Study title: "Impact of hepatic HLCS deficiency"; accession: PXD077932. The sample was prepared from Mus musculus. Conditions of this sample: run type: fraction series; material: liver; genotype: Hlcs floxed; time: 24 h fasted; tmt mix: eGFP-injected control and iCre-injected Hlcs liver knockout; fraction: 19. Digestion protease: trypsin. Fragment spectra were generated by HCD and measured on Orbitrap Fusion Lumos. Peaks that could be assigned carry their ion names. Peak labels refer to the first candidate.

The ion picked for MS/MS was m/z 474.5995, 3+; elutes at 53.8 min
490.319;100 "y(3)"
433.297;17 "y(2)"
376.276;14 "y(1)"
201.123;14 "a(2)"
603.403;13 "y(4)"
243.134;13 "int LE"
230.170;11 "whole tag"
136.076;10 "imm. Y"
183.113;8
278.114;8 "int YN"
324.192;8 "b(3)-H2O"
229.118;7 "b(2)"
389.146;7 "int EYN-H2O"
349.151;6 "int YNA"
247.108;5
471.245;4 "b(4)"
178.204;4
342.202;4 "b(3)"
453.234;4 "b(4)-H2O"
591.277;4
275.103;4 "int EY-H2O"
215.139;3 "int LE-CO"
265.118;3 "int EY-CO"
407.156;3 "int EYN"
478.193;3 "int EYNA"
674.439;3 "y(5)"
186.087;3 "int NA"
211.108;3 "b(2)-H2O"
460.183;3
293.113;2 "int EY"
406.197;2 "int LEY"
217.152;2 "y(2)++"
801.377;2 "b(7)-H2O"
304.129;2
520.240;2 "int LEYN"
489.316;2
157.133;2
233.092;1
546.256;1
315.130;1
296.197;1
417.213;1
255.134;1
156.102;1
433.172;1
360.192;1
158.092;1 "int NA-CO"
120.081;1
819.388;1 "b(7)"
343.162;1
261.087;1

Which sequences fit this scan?
EVLEYNALGGK(+229.16) 99%

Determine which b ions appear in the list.
b2, b3, b4 and b7.

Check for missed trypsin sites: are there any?
No.

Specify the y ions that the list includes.
y1, y2, y3, y4 and y5.